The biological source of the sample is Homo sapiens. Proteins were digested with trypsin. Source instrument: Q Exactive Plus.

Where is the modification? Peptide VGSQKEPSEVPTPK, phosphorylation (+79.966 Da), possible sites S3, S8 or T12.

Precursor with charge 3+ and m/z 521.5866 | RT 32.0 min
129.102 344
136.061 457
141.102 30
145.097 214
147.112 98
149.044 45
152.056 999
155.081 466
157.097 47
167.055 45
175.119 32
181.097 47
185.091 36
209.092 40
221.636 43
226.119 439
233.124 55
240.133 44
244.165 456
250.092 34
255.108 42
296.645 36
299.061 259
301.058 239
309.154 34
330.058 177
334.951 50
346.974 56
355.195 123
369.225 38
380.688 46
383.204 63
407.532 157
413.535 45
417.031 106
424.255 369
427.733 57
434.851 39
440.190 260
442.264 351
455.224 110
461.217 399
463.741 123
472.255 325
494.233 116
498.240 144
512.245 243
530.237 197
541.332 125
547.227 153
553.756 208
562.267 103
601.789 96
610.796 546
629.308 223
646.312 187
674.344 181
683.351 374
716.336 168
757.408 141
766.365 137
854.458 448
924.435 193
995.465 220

S3, not S8, is consistent with y8^2+ at 427.733, y7 at 757.408 and y8 at 854.458. y4 at 442.264, y7 at 757.408 and y8 at 854.458 can be explained by S3 but not by T12. The site turns out to be S3: VGS(ph)QKEPSEVPTPK.

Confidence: 99%
Annotation:
147.11	y1 +K
244.17	y2 +P
442.26	y4 +PT
221.64	y4^2+
541.33	y5 +V
757.41	y7 +SE
854.46	y8 +P
427.73	y8^2+
157.10	b2 +VG
424.26	y4-H2O
683.35	y13-H3PO4^2+
226.12	b3-H3PO4
924.44	b9-H3PO4
129.10	a2
355.20	int(KEP)